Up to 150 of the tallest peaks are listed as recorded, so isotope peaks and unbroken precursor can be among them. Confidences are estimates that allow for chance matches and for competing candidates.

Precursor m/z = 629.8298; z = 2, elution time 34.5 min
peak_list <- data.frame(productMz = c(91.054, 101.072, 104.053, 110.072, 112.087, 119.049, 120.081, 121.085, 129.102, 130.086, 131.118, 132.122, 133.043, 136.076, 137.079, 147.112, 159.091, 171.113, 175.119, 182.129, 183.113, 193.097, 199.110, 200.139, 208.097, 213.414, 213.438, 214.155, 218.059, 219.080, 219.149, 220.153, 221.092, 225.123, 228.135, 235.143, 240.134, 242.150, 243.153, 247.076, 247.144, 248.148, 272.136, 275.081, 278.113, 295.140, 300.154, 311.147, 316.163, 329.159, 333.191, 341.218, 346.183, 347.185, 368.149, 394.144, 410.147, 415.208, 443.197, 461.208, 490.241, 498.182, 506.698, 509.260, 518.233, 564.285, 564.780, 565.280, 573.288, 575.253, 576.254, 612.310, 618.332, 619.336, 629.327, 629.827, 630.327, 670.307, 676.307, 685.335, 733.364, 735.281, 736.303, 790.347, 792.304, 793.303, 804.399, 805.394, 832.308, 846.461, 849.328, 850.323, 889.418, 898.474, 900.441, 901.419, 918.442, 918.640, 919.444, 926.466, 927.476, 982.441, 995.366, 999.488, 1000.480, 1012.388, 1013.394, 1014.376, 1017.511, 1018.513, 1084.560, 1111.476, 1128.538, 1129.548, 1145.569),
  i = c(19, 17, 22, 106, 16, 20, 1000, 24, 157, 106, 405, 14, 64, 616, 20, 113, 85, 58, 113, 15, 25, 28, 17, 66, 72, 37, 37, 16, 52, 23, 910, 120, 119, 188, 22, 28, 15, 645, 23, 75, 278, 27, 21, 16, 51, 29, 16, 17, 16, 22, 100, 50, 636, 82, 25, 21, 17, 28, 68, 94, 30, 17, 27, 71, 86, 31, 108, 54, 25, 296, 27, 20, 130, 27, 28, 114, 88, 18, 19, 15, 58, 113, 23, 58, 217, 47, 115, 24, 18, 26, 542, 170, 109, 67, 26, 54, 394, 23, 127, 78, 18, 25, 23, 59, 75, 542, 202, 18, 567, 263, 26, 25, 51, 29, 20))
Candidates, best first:
  LQVNADREWK (almost certain, 99%)
PTMs: none; Error: -1.2 ppm; Share of listed intensity explained: 33%; Bond coverage: 8 of 9; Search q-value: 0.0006; Protein: Apple domain-containing protein (DPMN_062230, A0A9D4C9F4); Protein's organism: Dreissena polymorpha; Precursor neutral mass: 1257.645 Da; Residues the ladder does not order: R7-E8
Assigned peaks:
147.112 → y1+
333.191 → y2+
618.332 → y4+
733.364 → y5+
804.399 → y6+
918.442 → y7+
1017.511 → y8+
509.260 → y8++
1145.569 → y9+
573.288 → y9++
242.150 → b2+
341.218 → b3+
926.466 → b8+
129.102 → y1-H2O+
130.086 → y1-NH3+
316.163 → y2-NH3+
901.419 → y7-NH3+
1000.480 → y8-NH3+
1128.538 → y9-NH3+
564.285 → y9-H2O++
564.780 → y9-NH3++
225.123 → b2-NH3+
214.155 → a2+
898.474 → a8+
629.827 → precursor++
101.072 → immonium Q
112.087 → immonium R-NH3
159.091 → immonium W
243.153 → b2+ isotope
565.280 → y9-NH3++ isotope
619.336 → y4+ isotope
630.327 → precursor++ isotope
919.444 → y7+ isotope
927.476 → b8+ isotope
1018.513 → y8+ isotope
1129.548 → y9-NH3+ isotope

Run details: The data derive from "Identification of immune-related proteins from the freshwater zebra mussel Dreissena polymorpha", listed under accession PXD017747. Source species: Dreissena polymorpha. Proteolytic enzyme: trypsin. Which instrument? Q Exactive HF.